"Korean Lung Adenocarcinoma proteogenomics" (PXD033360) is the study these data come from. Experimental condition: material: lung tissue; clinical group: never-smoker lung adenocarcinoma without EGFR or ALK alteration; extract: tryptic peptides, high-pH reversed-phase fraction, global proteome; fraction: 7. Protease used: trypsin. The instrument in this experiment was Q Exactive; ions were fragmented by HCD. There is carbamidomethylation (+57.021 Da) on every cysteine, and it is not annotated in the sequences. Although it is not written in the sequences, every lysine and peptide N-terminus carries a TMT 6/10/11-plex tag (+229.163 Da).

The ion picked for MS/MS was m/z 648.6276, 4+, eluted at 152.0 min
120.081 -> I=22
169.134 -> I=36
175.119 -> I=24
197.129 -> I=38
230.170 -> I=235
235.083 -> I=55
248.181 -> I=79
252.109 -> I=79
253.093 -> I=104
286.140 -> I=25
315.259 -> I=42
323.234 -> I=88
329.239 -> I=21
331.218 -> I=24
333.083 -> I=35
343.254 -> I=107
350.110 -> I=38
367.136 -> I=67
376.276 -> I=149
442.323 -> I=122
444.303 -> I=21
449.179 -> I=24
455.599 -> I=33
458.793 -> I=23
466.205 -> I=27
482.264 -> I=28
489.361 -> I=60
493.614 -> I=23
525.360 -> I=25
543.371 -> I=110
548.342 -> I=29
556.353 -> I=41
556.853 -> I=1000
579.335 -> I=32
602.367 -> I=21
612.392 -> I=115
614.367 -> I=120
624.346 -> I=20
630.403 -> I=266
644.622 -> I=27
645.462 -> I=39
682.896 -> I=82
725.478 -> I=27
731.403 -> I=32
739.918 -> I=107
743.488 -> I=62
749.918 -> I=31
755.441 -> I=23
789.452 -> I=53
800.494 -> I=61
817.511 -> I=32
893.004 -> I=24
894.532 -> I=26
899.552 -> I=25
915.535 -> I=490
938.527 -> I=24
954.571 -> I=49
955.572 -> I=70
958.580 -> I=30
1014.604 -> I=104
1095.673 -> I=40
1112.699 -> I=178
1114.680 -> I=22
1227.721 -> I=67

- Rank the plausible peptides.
  LVTSIGDVVNHDPVVGDRLK
Certainty: 99%
Next best: none found

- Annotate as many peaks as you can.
  169.134: int PV-28, 197.129: int PV, 230.170: tag ion, 252.109: int NH, 253.093: int HD, 286.140: int IGD, 315.259: a1, 323.234: y3^2+, 343.254: b1, 367.136: int NHD, 376.276: y1, 442.323: b2, 455.599: y10^3+, 458.793: y6^2+, 466.205: int VNHD, 489.361: y2, 493.614: y11^3+, 525.360: b3-18, 543.371: b3, 548.342: y8-17^2+, 556.853: y8^2+, 612.392: b4-18, 614.367: y9^2+, 624.346: int PVVGDR, 630.403: b4, 645.462: y3, 682.896: b11^2+, 725.478: b5-18, 731.403: b12-18^2+, 739.918: y11^2+, 743.488: b5, 789.452: y12^2+, 817.511: y5, 899.552: y6-17, 915.535: b7, 1014.604: b8, 1112.699: y8, 1227.721: b10